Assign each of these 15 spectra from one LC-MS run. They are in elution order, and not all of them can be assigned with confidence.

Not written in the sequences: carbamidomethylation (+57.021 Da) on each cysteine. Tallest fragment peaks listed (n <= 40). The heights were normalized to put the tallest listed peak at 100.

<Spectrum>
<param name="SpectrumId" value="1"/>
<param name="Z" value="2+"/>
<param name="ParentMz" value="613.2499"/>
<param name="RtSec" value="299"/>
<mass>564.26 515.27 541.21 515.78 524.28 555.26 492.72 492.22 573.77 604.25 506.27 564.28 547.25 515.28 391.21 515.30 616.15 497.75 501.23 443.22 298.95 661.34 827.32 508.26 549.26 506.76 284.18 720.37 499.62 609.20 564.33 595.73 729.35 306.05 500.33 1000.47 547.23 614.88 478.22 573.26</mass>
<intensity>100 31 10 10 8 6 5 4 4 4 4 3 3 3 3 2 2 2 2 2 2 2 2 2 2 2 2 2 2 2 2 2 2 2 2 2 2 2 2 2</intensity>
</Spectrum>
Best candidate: unknown
Measured neutral mass: 1224.485 Da

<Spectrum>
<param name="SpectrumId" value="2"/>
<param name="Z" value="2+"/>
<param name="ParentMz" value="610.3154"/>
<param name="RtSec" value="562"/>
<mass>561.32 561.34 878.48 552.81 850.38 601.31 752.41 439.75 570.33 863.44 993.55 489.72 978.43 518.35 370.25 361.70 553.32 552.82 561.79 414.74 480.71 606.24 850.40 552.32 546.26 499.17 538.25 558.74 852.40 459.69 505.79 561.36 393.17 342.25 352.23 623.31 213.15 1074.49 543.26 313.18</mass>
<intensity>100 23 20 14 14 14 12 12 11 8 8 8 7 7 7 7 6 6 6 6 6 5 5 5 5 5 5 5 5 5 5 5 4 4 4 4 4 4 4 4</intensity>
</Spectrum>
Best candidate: unidentified
Measured neutral mass: 1218.616 Da

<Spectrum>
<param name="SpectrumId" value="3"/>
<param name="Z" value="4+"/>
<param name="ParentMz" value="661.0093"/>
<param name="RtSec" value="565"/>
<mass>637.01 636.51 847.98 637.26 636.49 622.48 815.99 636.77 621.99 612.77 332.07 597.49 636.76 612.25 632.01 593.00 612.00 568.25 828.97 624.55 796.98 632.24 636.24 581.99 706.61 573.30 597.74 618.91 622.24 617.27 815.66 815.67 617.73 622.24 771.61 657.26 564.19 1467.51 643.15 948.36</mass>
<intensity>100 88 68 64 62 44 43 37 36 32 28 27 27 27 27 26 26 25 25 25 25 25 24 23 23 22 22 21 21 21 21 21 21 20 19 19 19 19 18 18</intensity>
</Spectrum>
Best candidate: unknown
Measured neutral mass: 2640.008 Da

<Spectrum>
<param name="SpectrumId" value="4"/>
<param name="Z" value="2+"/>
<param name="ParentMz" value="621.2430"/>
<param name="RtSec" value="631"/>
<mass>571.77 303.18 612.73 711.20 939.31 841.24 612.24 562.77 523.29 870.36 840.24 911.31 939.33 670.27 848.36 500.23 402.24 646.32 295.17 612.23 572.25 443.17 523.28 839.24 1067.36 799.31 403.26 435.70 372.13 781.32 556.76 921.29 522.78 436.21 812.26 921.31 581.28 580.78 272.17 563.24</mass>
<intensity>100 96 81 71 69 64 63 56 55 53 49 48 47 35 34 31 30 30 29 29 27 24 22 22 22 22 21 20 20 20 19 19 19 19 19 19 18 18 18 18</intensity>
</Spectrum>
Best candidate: no confident match
Measured neutral mass: 1240.471 Da

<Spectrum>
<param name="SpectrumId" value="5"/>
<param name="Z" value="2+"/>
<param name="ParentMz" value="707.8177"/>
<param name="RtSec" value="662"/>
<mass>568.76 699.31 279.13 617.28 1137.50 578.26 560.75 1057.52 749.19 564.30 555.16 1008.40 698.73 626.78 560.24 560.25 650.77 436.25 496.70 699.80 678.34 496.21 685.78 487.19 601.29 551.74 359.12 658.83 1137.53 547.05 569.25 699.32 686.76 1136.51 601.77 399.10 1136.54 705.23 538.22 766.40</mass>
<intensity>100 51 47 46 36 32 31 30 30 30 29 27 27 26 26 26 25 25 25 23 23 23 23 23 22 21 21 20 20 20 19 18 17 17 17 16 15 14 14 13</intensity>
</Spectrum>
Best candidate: no peptide assigned
Measured neutral mass: 1413.621 Da

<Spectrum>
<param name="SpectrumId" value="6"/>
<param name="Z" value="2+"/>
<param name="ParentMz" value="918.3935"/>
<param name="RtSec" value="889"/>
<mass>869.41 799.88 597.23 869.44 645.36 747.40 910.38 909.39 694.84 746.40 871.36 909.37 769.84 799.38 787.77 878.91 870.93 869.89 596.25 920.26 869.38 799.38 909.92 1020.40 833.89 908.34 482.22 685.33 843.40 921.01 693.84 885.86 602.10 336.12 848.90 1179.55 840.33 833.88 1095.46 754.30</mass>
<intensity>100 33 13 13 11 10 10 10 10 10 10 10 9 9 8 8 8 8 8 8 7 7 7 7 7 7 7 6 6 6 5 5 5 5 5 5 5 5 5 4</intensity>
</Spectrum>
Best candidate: no peptide assigned
Measured neutral mass: 1834.772 Da

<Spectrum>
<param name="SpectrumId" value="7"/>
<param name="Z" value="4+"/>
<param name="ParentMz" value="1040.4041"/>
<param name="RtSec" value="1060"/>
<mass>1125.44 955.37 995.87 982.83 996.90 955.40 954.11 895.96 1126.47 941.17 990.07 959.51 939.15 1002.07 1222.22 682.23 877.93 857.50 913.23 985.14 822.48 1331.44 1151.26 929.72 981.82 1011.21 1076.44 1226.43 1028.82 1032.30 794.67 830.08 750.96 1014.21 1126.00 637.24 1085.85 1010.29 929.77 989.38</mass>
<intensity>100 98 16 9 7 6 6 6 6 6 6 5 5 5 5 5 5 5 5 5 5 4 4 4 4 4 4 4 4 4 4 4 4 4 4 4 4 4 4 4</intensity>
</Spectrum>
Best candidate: unknown
Measured neutral mass: 4157.587 Da

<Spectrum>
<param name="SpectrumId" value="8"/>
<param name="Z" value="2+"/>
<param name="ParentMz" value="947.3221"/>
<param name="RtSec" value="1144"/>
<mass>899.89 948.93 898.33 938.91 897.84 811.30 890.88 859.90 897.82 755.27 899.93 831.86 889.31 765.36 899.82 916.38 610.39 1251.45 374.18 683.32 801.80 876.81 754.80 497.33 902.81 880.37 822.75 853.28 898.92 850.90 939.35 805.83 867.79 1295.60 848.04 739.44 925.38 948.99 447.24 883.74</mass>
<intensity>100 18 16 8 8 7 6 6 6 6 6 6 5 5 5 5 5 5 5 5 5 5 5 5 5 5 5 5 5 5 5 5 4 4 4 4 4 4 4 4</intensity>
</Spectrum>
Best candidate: WDDDCNT(+79.97)CQCLNGR
Probability: 60%
Measured neutral mass: 1892.630 Da
Interpreted peaks: {"898.33": "precursor-H3PO4 2+"}

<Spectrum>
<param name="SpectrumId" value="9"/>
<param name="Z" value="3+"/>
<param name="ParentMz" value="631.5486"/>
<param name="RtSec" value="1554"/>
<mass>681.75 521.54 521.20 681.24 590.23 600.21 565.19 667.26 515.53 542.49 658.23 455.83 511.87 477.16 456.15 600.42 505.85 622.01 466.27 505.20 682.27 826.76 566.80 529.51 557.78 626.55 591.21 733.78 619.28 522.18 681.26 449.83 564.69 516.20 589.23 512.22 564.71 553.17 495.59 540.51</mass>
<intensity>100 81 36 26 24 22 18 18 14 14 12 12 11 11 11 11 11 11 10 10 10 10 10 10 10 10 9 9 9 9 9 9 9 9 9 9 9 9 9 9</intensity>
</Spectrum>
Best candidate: no confident match
Measured neutral mass: 1891.624 Da

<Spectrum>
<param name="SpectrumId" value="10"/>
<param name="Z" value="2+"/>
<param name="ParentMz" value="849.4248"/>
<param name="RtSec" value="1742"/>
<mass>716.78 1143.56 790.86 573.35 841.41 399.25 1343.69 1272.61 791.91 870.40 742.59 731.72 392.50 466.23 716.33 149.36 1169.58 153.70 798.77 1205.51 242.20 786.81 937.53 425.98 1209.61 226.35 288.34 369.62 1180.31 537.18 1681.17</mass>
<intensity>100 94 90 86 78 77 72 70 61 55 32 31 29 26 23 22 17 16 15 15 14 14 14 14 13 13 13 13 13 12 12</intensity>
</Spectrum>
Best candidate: unidentified
Measured neutral mass: 1696.835 Da

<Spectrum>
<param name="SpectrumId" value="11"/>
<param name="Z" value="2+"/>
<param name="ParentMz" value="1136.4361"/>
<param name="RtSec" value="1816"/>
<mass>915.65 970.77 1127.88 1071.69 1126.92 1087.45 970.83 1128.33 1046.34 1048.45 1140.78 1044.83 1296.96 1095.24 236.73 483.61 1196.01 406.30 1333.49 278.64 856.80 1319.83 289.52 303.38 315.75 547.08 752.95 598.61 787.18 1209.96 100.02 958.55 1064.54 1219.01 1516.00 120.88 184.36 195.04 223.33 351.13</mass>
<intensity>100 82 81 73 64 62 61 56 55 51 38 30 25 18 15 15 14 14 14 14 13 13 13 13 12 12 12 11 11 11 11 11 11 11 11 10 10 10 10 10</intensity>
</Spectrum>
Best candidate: none found
Measured neutral mass: 2270.858 Da

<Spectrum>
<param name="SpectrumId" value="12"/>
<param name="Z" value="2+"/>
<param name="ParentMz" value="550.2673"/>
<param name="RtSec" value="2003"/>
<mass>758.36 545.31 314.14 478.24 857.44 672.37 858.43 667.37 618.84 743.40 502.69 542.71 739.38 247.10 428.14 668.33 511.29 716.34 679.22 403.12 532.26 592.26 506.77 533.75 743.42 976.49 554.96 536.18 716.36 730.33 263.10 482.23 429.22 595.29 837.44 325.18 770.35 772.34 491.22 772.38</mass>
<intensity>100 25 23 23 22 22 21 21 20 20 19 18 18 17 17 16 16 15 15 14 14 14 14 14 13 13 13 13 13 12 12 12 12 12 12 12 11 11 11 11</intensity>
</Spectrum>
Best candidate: none found
Measured neutral mass: 1098.520 Da

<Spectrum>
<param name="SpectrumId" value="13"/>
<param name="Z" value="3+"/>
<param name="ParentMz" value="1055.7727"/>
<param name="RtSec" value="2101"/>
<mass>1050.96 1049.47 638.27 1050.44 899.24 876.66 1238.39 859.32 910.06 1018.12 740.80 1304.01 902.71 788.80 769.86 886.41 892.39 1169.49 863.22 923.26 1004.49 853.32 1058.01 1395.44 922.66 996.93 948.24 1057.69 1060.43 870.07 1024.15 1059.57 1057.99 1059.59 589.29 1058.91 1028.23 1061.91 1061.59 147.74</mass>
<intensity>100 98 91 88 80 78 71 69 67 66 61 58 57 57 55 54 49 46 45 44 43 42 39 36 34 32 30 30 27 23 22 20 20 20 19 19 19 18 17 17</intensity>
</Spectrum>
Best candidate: not identified
Measured neutral mass: 3164.296 Da

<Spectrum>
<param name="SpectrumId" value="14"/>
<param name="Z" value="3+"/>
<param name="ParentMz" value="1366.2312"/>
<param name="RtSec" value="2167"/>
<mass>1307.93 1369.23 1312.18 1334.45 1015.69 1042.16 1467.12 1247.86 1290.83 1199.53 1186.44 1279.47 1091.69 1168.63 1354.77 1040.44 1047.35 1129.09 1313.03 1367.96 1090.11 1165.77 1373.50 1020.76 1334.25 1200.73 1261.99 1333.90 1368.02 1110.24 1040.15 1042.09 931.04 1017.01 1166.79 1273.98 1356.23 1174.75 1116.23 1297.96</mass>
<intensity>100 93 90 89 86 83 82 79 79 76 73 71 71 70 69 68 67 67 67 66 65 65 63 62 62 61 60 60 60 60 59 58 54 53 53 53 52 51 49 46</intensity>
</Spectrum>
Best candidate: no confident match
Measured neutral mass: 4095.672 Da

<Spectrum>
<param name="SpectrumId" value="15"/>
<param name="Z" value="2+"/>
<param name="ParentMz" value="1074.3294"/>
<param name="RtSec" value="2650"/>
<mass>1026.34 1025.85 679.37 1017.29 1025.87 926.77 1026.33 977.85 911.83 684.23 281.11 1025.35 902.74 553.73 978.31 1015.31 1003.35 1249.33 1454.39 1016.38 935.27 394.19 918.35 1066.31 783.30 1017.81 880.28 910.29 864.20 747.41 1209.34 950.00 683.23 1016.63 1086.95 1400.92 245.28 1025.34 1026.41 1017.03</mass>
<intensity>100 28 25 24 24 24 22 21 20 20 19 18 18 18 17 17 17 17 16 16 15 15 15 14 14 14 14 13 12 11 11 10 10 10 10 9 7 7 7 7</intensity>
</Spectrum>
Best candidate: no peptide assigned
Measured neutral mass: 2146.644 Da

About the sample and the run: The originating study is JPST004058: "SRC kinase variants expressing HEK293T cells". The biological material was derived from Homo sapiens. Recorded for this sample: strain: HEK293T; material: cell lysate; extract: TiO2 phosphopeptide enrichment. The peptides come from proteins digested with trypsin.